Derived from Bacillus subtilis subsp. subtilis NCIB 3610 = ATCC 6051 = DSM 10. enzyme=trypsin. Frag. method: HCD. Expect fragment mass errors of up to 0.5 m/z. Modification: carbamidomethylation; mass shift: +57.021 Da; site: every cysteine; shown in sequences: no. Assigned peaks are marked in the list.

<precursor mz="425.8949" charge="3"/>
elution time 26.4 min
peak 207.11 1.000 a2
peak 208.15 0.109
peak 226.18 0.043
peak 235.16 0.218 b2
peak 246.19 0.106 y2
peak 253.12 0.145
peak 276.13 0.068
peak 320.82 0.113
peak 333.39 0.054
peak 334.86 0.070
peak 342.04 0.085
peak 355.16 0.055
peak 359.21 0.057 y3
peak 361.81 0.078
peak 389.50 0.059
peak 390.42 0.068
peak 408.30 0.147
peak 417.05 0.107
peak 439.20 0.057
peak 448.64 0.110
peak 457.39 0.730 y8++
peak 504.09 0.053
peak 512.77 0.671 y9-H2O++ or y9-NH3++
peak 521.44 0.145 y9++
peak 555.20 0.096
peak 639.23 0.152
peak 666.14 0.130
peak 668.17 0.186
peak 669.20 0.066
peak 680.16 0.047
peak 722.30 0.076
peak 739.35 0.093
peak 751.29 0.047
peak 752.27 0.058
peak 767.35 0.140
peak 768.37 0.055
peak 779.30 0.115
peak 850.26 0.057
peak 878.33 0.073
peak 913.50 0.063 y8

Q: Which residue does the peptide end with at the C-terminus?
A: Lysine, K.

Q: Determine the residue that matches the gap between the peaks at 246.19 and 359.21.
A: Gap 113.02: leucine or isoleucine (L/I), residue mass 113.08.

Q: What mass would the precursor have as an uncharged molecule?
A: By the relation M = (m/z − 1.00728) × 3, M is 1274.663 Da.

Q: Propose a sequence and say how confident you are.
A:
1. SFQPGRDELVK | confident, 99%

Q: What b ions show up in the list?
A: b2.

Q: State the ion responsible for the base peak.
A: The annotation at m/z 207.11 is a2, which stands for the first 2 residues (SF), charge 1+, minus CO.